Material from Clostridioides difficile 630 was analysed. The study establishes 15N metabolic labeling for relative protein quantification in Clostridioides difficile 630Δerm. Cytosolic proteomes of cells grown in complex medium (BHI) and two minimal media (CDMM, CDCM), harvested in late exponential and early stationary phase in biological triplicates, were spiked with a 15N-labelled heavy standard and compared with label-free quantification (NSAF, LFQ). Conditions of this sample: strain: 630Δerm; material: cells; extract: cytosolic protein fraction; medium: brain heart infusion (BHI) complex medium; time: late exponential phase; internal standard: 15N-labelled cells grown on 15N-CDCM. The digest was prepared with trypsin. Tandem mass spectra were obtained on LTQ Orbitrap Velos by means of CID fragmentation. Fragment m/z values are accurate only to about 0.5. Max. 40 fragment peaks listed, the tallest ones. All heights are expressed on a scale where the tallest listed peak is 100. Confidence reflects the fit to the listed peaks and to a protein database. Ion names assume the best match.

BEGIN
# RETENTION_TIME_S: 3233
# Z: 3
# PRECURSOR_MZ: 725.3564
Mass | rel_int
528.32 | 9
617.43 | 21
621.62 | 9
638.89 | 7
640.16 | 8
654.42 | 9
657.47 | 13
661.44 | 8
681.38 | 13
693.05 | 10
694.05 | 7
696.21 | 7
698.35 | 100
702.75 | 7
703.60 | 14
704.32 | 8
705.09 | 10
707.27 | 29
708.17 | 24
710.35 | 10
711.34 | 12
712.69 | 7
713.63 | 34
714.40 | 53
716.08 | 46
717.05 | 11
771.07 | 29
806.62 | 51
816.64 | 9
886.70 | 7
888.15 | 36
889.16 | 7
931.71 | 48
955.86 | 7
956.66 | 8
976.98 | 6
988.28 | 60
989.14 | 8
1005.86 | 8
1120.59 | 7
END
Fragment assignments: 654.42: y6; 657.47: y11++; 714.40: y12++ +N; 771.07: y13++ +L; 806.62: y14++ +A; 888.15: y15++ +Y; 931.71: y16++ +S; 988.28: y17++ +L; 704.32: b12++; 617.43: b6-NH3; 816.64: b14-H2O++; 976.98: b17-H2O++; 621.62: y16+++ or b11-H2O++
Candidate sequences: {"QALSYALNRNEM(ox)IESAYGK": "very high, 99%"}
Modifications: oxidation on M12; Explained intensity: 45%; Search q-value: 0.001; From protein: ABC-type transport system, oligopeptide-family solute-binding protein (appA, Q183A6); Residues whose order the peaks leave open: Q1-A2, R9-M12, E14-K19